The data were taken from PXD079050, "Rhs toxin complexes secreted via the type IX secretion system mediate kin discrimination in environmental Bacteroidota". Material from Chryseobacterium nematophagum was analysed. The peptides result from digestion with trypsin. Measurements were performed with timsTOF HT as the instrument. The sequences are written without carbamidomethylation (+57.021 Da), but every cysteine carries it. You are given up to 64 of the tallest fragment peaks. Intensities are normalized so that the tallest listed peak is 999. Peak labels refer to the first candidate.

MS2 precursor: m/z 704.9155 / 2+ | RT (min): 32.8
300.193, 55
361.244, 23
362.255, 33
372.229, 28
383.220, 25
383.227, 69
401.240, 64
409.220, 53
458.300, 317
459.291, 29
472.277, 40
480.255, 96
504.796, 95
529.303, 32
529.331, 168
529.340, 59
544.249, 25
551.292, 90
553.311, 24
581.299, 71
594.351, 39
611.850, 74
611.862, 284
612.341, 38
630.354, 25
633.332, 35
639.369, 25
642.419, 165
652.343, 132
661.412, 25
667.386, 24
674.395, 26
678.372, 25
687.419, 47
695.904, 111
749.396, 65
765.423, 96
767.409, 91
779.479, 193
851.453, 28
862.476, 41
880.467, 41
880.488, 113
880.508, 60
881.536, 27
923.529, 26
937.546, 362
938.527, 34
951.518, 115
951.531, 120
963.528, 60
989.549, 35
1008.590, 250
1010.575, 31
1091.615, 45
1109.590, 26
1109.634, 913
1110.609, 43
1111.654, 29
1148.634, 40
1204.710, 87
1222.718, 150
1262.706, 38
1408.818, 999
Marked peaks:
- b3, 300.193
- y3, 361.244
- b4-H2O, 383.227
- b4, 401.240
- int GTHL, 409.220
- y4, 458.300
- b5, 472.277
- y10^2, 504.796
- b6, 529.303
- y5, 529.331
- y12^2, 611.862
- b7-H2O, 612.341
- b7, 630.354
- y6, 642.419
- prec-H2O^2, 695.904
- b8-H2O, 749.396
- b8, 767.409
- y7, 779.479
- b9-H2O, 862.476
- b9, 880.488
- a10, 923.529
- y9, 937.546
- b10, 951.531
- y10, 1008.590
- y11-H2O, 1091.615
- y11, 1109.634
- y12-H2O, 1204.710
- y12, 1222.718
- b13, 1262.706
- prec, 1408.818
Proposed peptide: SVITAGTHLAPTIK (99%)
Modified residues: none; Molecular formula: C63H109N17O19; Monoisotopic mass: 1407.8086 Da; Share of listed intensity explained: 76%; Backbone bonds with an ion: 11 of 13; Observed mass: 1407.816 Da